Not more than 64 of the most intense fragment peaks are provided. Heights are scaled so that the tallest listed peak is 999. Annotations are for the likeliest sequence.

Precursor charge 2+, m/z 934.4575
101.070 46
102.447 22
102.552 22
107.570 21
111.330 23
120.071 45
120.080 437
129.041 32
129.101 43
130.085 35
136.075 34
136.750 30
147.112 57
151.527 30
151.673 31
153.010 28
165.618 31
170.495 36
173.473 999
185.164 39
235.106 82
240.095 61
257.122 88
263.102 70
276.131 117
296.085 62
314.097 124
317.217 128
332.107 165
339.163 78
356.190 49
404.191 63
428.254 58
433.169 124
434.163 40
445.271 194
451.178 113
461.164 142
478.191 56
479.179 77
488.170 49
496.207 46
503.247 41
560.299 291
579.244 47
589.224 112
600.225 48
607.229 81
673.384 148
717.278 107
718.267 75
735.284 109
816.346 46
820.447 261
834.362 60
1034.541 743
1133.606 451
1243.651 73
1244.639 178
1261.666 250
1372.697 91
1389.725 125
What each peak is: y1 +K (147.112), y3 +GI (317.217), y4 +Q (445.271), y5 +D (560.299), y6 +I (673.384), y7 +F (820.447), y9 +VD (1034.541), y10 +V (1133.606), y11 +Q (1261.666), y12 +Q (1389.725), b3 +ESD (332.107), b4 +F (479.179), b5 +Q (607.229), b6 +Q (735.284), b7 +V (834.362), y1-18 (129.101), y1-17 (130.085), y4-17 (428.254), y11-18 (1243.651), y11-17 (1244.639), y12-17 (1372.697), b3-18 (314.097), b4-18 (461.164), b5-18 (589.224), b6-18 (717.278), b6-17 (718.267), b7-18 (816.346), a4 (451.178), DF-28 internal (235.106), QQ internal (257.122), DF internal (263.102), FQ internal (276.131), QQV internal (356.190), FQQ internal (404.191), SDFQ internal (478.191), imm. Q (101.070), imm. F (120.080)
Hits: {"ESDFQQVVDFIDQGIK": "99%"}
Modifications: none | Precursor mass error: +0.3 ppm | Explained intensity: 73% | Protein match: glycine hydroxymethyltransferase (ROHU_036275, A0A498N951) | Protein positions: 706-721 | Organism: Labeo rohita | Measured neutral mass: 1866.900 Da | Order not shown by the fragments: E1-D3, V8-D9, G14-I15

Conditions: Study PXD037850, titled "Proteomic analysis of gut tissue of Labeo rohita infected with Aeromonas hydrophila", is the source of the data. Taxon: Labeo rohita. Experimental condition: material: intestine tissue; treatment: vehicle (PBS injection); time: 48 hours post infection. The digesting enzyme was trypsin. MS/MS on Orbitrap Fusion, fragmentation by HCD.